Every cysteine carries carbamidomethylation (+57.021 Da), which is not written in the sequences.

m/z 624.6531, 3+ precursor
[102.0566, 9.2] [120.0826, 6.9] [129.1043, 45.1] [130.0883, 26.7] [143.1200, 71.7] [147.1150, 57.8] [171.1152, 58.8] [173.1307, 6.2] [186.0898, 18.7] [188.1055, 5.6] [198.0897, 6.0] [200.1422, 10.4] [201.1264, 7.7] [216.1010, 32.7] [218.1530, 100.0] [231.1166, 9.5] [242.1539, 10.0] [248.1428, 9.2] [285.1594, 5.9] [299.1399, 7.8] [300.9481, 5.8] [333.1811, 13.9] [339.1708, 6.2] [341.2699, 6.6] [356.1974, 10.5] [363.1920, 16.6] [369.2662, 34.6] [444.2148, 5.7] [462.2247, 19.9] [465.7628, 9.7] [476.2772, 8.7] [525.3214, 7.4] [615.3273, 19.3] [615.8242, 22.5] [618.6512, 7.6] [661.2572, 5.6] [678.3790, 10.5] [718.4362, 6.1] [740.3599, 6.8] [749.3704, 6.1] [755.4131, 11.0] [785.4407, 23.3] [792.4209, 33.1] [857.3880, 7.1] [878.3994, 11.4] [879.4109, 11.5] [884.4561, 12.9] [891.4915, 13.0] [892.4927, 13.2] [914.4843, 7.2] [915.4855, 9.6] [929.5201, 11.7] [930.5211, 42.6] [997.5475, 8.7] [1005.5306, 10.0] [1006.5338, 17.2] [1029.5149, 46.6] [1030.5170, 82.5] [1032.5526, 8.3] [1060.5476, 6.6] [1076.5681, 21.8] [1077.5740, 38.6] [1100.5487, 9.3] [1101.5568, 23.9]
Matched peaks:
y1 +K: 147.1150
y4 +HQL: 525.3214
y6 +TE: 755.4131
y7 +E: 884.4561
y8 +L: 997.5475
y12(2+): 749.3704
y1-H2O: 129.1043
y1-NH3: 130.0883
y12-H2O(2+): 740.3599
b7-H2O: 857.3880
a2: 248.1428
precursor-H2O(3+): 618.6512
immonium E: 102.0566
immonium F: 120.0826
Interpretation: QFVENEQLETEHQLK [0.90]
Error: +16.7 ppm; Explained intensity: 18%; Backbone bonds with an ion: 6 of 14; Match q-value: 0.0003; Neutral mass: 1870.937 Da; Residues the ladder does not order: Q1-V3, E4-Q7, T10-E11, H12-L14
Another precursor seems to contribute: AVANVNTTISEK [z=2] - b2 171.1152, b3 242.1539, b4 356.1974, y3 363.1920, y4 476.2772, y6 678.3790, y7 792.4209, y8 891.4915, y9 1005.5306, y10 1076.5681

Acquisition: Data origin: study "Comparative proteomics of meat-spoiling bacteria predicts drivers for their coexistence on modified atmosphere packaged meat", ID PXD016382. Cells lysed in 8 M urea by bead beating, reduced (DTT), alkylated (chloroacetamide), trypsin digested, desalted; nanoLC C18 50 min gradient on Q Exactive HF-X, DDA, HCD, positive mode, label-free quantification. Sample conditions: material: bacterial cells; medium: meat simulation medium; time: exponential growth phase. Peptides were produced with trypsin as the protease. Peptides were fragmented with HCD and the spectra were recorded on Q Exactive HF-X.